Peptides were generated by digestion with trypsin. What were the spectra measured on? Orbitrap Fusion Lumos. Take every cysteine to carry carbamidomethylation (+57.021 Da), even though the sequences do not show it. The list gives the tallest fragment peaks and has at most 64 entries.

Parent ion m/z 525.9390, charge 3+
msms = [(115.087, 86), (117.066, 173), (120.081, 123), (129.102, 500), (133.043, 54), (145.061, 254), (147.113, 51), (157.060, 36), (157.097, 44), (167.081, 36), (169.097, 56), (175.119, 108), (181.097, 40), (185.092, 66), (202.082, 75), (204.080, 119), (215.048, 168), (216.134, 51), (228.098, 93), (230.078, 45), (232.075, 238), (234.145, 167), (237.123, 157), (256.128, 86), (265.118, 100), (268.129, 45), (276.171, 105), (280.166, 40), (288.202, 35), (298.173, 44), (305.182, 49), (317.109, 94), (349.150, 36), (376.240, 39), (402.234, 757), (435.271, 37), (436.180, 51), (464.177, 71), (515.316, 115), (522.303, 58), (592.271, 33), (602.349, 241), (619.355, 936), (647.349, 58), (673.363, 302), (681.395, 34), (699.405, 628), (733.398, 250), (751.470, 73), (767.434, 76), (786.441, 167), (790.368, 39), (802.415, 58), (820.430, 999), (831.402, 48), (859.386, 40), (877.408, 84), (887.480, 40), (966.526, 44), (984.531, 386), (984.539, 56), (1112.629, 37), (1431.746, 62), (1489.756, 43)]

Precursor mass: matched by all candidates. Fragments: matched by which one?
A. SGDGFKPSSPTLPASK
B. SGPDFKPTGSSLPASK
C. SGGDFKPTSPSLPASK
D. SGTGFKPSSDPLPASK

It's C: SGGDFKPTSPSLPASK. Matched b and y ions per candidate: 13 for A, 8 for B, 19 for C and 7 for D.

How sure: 0.99
Fragment assignments: y4+ (402.234), y7+ (699.405), y1-H2O+ (129.102), b2+ (145.061), y6+ (602.349), a2+ (117.066), y2+ (234.145), y8+ (786.441), F immonium (120.081), y5+ (515.316), b4+ (317.109), internal PAS (256.128), b9+ (877.408), b3+ (202.082), b5+ (464.177), y14+ (1431.746), y10+ (984.539), y2-H2O+ (216.134), a5+ (436.180), y1+ (147.113), y3+ (305.182), internal GGD (230.078), y10-H2O+ (966.526), b9-H2O+ (859.386), y9+ (887.480), b8+ (790.368), y11+ (1112.629), y7-H2O+ (681.395), b6+ (592.271)